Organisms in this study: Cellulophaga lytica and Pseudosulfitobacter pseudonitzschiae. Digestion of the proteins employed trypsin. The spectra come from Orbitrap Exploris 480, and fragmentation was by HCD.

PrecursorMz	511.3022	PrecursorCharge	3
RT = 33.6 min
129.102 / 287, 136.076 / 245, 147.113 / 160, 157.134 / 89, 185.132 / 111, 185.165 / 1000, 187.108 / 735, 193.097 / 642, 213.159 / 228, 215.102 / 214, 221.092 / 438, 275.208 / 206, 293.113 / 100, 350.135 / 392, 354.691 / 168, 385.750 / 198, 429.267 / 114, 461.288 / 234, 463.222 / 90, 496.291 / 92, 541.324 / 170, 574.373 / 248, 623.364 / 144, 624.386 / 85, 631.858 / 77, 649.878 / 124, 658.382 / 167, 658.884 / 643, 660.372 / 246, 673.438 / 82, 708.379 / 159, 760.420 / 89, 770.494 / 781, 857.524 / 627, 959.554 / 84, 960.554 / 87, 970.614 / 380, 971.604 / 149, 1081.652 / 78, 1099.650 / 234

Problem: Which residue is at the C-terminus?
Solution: Lysine, i.e. K.

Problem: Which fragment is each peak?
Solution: 147.113 y(1) +K; 275.208 y(2) +K; 461.288 y(3) +W; 574.373 y(4) +L; 673.438 y(5) +V; 770.494 y(6) +P; 385.750 y(6)^2; 857.524 y(7) +S; 429.267 y(7)^2; 970.614 y(8) +L; 1099.650 y(9) +E; 631.858 y(10)^2 +Y; 660.372 y(11)^2 +G; 213.159 b(2) +LV; 129.102 y(1)-H2O; 1081.652 y(9)-H2O; 541.324 y(9)-H2O^2; 185.165 a(2); 193.097 int GY-CO; 221.092 int GY; 293.113 int YE; 350.135 int GYE; 463.222 int GYEL; 496.291 int PVLW; 624.386 int PVLWK; 136.076 immonium Y

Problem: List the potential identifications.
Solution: LVGYELSPVLWKK (almost certain)

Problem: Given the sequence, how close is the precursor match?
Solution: Using the theoretical m/z of 511.3009, one obtains an error of +2.5 ppm.

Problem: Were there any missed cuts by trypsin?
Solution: 1, C-terminal to K12.

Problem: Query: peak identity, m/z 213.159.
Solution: The annotation at m/z 213.159 is b(2), which stands for the first 2 residues (LV), charge 1+.